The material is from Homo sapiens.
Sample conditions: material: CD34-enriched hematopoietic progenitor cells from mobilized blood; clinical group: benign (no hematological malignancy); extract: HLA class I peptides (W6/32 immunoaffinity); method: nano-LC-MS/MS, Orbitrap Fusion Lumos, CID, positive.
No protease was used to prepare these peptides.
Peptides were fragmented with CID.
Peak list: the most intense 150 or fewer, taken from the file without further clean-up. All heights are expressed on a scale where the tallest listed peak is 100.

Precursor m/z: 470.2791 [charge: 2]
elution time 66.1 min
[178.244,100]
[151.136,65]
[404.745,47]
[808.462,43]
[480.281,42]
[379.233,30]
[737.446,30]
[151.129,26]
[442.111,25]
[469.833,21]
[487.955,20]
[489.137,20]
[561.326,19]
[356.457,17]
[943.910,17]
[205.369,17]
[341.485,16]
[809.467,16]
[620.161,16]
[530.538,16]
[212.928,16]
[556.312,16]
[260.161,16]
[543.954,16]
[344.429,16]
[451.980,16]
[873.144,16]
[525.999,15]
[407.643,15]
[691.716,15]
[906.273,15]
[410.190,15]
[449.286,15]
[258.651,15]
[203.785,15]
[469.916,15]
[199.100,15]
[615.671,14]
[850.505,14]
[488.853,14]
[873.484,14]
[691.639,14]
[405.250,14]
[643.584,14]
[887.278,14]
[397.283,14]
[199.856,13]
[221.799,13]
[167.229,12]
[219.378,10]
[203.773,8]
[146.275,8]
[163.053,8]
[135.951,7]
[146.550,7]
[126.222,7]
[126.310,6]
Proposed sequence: PAPITQTVI
How sure: uncertain
Runners-up: APPLTSLQL - outside chance
More than one peptide fits the precursor and some of the fragments.
Neutral mass: 938.544 Da
Peak identities, assuming the first: 379.233 = b4, 480.281 = b5, 561.326 = y5, 808.462 = b8, 809.467 = b8 M+1